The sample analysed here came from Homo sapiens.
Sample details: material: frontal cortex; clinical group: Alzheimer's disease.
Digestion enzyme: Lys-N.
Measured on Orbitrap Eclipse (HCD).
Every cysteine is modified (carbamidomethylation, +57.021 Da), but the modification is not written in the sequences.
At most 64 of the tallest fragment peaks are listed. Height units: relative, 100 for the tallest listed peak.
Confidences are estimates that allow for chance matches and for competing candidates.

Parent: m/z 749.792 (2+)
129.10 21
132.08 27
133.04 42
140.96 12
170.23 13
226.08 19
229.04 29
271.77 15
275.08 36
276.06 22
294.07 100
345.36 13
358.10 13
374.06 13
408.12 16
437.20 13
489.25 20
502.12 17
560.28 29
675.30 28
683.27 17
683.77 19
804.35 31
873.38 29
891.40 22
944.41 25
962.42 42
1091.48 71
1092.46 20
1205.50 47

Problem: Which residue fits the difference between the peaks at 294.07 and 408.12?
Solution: The spacing of 114.05 matches asparagine (N), whose residue mass is 114.04.

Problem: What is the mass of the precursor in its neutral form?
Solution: Subtract 1.00728 from the m/z and multiply the result by 2: 1497.569 Da.

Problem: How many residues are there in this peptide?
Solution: The peptide is 13 residues long.

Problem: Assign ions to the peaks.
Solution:
294.07,y(2) +CD
408.12,y(3) +N
489.25,b(4)
560.28,b(5) +A
675.30,b(6) +D
804.35,b(7) +E
891.40,b(8) +S
962.42,b(9) +A
1091.48,b(10) +E
1205.50,b(11) +N
683.27,b(12)++ +C
276.06,y(2)-H2O
873.38,b(8)-H2O
437.20,b(8)-H2O++
944.41,b(9)-H2O
275.08,internal NC
133.04,imm C(cam)
683.77,b(12)++ M+1

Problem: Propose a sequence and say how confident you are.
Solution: KTCVADESAENCD
Confidence in the match: 99%
Next best: none in contention

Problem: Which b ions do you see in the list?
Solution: b4, b5, b6, b7, b8, b9, b10, b11 and b12.

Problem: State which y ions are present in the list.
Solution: y2 and y3.

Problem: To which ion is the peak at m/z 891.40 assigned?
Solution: m/z 891.40 is labelled b(8), which refers to the first 8 residues (KTCVADES), charge 1+.

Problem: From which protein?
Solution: Albumin (ALB, P02768), residues 75 to 87.